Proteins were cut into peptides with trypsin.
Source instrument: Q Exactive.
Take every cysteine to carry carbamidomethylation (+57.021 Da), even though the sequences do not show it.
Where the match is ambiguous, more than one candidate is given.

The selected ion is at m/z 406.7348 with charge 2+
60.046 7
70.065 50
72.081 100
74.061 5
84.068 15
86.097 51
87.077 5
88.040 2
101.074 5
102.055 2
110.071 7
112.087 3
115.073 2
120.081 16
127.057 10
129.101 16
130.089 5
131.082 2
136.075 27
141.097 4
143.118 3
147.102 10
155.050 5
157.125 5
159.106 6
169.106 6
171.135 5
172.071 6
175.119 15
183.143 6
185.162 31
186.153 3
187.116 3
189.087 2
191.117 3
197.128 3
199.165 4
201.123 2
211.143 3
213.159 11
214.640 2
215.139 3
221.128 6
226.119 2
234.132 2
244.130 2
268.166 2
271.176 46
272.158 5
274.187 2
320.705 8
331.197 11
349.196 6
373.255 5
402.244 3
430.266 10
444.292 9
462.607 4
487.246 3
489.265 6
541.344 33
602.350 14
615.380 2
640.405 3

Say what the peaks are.
175.12 y1 | 274.19 y2 | 373.26 y3 | 444.29 y4 | 541.34 y5 | 271.18 y5++ | 244.13 a3 | 197.13 internal-VP | 268.17 internal-VPA | 70.07 immonium P | 72.08 immonium V | 88.04 immonium D | 112.09 immonium R-NH3

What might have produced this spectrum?
GDVPAVVR
How sure: 99%

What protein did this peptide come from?
Superoxide dismutase (GSMUA_199280.1, A0A804IDS8, Musa acuminata), residues 93 to 100.

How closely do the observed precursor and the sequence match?
The calculated m/z is 406.7349, so the error is -0.2 ppm.